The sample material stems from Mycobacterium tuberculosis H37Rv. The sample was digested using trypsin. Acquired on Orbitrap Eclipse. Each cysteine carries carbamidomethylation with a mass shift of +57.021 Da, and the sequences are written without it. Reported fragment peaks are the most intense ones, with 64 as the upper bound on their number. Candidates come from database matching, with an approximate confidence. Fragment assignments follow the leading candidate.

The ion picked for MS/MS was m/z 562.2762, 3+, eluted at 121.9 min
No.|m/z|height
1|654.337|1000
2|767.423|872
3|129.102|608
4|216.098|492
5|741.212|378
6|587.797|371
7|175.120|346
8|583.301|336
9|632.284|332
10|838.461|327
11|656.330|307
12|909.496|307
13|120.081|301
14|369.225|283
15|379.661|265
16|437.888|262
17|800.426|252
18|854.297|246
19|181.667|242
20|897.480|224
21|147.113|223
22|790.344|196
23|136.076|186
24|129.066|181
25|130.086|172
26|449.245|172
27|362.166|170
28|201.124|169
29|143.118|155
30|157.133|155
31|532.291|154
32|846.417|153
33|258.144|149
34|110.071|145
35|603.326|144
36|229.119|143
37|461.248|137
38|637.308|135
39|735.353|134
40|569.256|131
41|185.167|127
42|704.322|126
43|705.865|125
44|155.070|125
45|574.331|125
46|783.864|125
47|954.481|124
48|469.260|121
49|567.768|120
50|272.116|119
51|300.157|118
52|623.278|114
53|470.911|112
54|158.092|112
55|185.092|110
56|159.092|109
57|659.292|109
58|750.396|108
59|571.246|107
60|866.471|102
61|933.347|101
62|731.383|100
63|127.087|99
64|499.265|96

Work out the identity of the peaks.
654.337: y5, 767.423: y6, 216.098: b2, 175.120: y1, 583.301: y4, 838.461: y7, 909.496: y8, 120.081: Imm-F, 637.308: y5-NH3, 469.260: y3, 158.092: y1-NH3, 750.396: y6-NH3

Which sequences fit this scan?
TNPSGATM[Oxidation]AALANFFR
Conf.: very high, 99%
Other possibilities: n/a